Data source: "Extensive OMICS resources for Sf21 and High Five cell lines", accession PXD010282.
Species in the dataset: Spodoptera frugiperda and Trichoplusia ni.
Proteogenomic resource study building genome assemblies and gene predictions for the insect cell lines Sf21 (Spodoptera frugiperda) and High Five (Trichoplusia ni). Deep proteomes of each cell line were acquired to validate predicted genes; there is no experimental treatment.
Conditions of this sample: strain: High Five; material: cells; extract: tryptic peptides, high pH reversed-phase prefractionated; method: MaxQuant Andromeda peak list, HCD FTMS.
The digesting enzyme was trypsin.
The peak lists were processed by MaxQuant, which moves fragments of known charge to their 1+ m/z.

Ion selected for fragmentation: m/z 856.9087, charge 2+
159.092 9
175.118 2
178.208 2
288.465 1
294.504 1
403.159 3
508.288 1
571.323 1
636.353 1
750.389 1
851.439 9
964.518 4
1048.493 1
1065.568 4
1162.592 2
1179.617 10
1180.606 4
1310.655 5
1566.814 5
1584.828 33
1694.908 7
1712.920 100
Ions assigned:
159.092 imm W
175.118 y1
403.159 b3
508.288 y4
636.353 y5
750.389 y6
851.439 y7
964.518 y8
1065.568 y9
1162.592 y10-NH3
1179.617 y10
1310.655 y11
Proposed peptide: TDWMNTLTNQGYLR
Probability: 99%
PTMs: none
Molecular formula: C74H113N21O24S
Theoretical neutral mass: 1711.7988 Da
Error: +2.4 ppm
Protein's organism: Trichoplusia ni
Precursor neutral mass: 1711.803 Da